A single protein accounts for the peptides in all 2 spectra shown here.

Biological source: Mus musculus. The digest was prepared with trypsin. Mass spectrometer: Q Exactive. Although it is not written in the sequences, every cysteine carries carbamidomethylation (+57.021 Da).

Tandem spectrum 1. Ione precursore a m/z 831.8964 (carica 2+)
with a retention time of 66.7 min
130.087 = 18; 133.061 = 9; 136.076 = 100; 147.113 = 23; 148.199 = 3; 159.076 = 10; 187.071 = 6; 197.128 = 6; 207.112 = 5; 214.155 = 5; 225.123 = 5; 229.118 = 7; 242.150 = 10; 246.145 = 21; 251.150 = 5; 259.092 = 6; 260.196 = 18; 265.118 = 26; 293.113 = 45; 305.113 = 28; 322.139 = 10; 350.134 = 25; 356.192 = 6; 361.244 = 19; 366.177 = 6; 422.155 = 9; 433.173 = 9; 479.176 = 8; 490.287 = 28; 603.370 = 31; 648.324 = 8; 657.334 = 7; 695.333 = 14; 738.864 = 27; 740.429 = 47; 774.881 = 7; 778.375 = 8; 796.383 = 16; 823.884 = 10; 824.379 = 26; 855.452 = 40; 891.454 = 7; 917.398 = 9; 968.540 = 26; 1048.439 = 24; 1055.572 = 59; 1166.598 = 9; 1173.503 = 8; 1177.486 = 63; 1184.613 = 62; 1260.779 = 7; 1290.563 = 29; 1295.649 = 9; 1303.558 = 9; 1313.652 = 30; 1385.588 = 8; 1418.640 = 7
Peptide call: N[+0.9840]AYEESLDHLETLK
ID confidence: 95%
Identified fragments:
y1 147.113
y2 260.196
y3 361.244
y4 490.287
y5 603.370
y6 740.429
y7 855.452
y8 968.540
y9 1055.572
y10 1184.613
y11 1313.652
y11++ 657.334
y12++ 738.864
b2 187.071
b3 350.134
b4 479.176
b10 1173.503
y1-NH3 130.087
y10-H2O 1166.598
y11-H2O 1295.649
y11-H2O++ 648.324
b12-H2O 1385.588
a2 159.076
a3 322.139
int(LD) 229.118
int(HL) 251.150
int(EE) 259.092
int(YE-CO) 265.118
int(YE) 293.113
int(LDH) 366.177
int(YEE) 422.155
Imm-Y 136.076

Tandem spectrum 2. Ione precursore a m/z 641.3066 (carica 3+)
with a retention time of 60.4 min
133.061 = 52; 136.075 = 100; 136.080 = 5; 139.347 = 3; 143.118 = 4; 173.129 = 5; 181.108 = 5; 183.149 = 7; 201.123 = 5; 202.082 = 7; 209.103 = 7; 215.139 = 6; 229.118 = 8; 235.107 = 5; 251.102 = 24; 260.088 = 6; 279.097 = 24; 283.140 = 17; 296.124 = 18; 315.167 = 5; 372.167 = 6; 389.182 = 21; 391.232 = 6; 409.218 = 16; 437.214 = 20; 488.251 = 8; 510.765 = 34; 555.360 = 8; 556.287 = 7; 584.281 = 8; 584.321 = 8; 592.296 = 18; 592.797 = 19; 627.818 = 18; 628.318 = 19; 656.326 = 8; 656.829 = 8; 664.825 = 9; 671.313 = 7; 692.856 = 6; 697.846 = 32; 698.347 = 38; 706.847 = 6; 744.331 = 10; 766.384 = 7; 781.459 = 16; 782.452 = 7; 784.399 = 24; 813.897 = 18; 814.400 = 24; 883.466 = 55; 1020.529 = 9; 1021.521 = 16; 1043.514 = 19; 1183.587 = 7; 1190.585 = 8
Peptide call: VEAHFSLVHYAGTVDYN
ID confidence: 99%
Identified fragments:
y1 133.061
y2 296.124
b2 229.118
b4 437.214
b5 584.281
b6 671.313
b7 784.399
b8 883.466
b9 1020.529
b9++ 510.765
b10 1183.587
b10++ 592.296
b11++ 627.818
b12++ 656.326
b13++ 706.847
b15++ 813.897
y2-NH3 279.097
b7-H2O 766.384
b13-H2O++ 697.846
a2 201.123
a4 409.218
a5 556.287
int(AH-CO) 181.108
int(AH) 209.103
int(FS) 235.107
int(HFS) 372.167
Imm-Y 136.075
b10++ isotope 592.797
b11++ isotope 628.318
b12++ isotope 656.829
b13-H2O++ isotope 698.347
b15++ isotope 814.400

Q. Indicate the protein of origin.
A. Myosin-1 (Myh1, Q5SX40).